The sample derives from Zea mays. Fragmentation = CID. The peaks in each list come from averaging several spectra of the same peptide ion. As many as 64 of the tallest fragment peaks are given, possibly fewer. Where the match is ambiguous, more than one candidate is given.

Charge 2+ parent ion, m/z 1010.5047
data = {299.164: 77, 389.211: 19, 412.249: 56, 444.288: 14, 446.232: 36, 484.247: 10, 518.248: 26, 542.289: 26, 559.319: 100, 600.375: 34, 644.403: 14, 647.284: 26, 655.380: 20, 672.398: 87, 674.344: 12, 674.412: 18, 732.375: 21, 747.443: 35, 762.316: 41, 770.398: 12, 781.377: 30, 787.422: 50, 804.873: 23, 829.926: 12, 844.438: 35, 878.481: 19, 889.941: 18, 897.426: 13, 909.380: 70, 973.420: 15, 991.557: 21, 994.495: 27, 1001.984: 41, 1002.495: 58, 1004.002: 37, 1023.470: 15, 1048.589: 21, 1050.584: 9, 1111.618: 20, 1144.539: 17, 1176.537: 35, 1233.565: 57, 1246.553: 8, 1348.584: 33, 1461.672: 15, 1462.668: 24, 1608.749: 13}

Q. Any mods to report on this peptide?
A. No reportable modification.

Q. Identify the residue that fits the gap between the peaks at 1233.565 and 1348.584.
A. The spacing of 115.019 matches aspartate (D), whose residue mass is 115.027.

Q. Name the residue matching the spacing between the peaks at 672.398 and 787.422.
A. The spacing comes out at 115.024. That corresponds to aspartate (D), residue mass 115.027.

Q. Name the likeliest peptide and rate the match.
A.
  INALFIDGPGIFDEENQK [0.99]

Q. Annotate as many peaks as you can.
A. 389.211 = y3; 518.248 = y4; 647.284 = y5; 762.316 = y6; 909.380 = y7; 1176.537 = y10; 1233.565 = y11; 1348.584 = y12; 1461.672 = y13; 1608.749 = y14; 804.873 = y14^2+; 299.164 = b3; 412.249 = b4; 559.319 = b5; 672.398 = b6; 787.422 = b7; 844.438 = b8; 1111.618 = b11; 542.289 = b5-NH3; 655.380 = b6-NH3; 770.398 = b7-NH3; 644.403 = a6; 1001.984 = parent-NH3^2+; 446.232 = internal NALF; 1002.495 = parent-NH3^2+ iso1; 1462.668 = y13 iso1

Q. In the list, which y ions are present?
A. y3, y4, y5, y6, y7, y10, y11, y12, y13 and y14.

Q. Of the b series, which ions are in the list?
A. b3, b4, b5, b6, b7, b8 and b11.

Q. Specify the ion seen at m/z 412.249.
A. The peak at m/z 412.249 is the ion b4, which here means the first 4 residues (INAL), charge 1+.